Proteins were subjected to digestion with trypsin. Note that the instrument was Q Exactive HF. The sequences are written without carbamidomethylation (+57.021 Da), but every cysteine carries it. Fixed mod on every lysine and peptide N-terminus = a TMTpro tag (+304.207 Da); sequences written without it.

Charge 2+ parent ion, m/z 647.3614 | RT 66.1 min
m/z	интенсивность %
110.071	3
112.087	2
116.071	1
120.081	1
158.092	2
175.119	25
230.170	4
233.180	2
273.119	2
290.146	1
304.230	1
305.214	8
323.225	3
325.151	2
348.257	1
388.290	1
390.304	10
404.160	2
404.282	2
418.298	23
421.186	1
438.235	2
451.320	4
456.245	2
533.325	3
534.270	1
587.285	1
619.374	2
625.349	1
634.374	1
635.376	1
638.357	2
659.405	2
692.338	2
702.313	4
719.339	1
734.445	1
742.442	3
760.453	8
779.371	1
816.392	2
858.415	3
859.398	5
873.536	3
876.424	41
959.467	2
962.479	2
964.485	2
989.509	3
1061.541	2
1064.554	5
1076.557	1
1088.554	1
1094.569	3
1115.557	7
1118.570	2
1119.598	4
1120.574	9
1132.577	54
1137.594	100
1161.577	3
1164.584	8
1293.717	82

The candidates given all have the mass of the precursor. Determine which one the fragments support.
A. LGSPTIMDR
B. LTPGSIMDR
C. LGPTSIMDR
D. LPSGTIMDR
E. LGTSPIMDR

Answer: D, LPSGTIMDR. Matched b and y ions per candidate: 10 for A, 9 for B, 9 for C, 12 for D and 9 for E.

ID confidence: 99%
Fragment ions:
mz,ion
112.09,immonium R-NH3
158.09,y1-NH3
175.12,y1
273.12,y2-NH3
290.15,y2
305.21,whole tag
390.30,a1
404.16,y3-NH3
418.30,b1
421.19,y3
456.25,int(PSGTI)
534.27,y4
587.29,int(PSGTIM)
638.36,precursor-H2O²⁺
659.41,b4
692.34,y6
742.44,b5-H2O
760.45,b5
779.37,y7
858.42,y8-H2O
859.40,y8-NH3
873.54,b6
876.42,y8
1119.60,b8
1293.72,precursor